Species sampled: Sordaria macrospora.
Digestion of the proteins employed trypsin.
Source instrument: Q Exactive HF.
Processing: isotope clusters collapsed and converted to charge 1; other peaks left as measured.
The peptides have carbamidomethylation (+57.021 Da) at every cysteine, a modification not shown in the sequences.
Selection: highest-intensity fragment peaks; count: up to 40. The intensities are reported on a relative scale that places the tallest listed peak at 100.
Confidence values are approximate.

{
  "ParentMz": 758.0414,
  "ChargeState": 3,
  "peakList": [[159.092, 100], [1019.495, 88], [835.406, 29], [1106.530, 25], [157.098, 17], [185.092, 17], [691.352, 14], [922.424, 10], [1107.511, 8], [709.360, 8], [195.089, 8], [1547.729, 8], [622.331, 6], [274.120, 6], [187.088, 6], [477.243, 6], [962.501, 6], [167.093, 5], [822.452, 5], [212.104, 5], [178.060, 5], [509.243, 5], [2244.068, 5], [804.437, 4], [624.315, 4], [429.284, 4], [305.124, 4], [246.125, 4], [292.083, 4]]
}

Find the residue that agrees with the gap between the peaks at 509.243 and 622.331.
Spacing 113.088 -> leucine or isoleucine (L/I), residue mass 113.084.

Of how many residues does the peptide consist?
23 residues in total.

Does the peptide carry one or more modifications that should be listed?
The answer is no.

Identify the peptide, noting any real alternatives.
GHSGAVLSLASWSPSPNFSTGGR (99%)

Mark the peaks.
477.243 → y5+
624.315 → y6+
835.406 → y8+
922.424 → y9+
1019.495 → y10+
1106.530 → y11+
195.089 → b2+
509.243 → b6+
622.331 → b7+
709.360 → b8+
822.452 → b9+
246.125 → b6-H2O++
691.352 → b8-H2O+
804.437 → b9-H2O+
962.501 → b11-H2O+
167.093 → a2+
157.098 → internal SP-CO
185.092 → internal SP
212.104 → internal PN
274.120 → internal SW
159.092 → imm(W)

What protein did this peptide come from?
PRO11 (pro11, A0A8S8ZGG8), residues 486 to 508.

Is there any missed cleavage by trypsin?
None.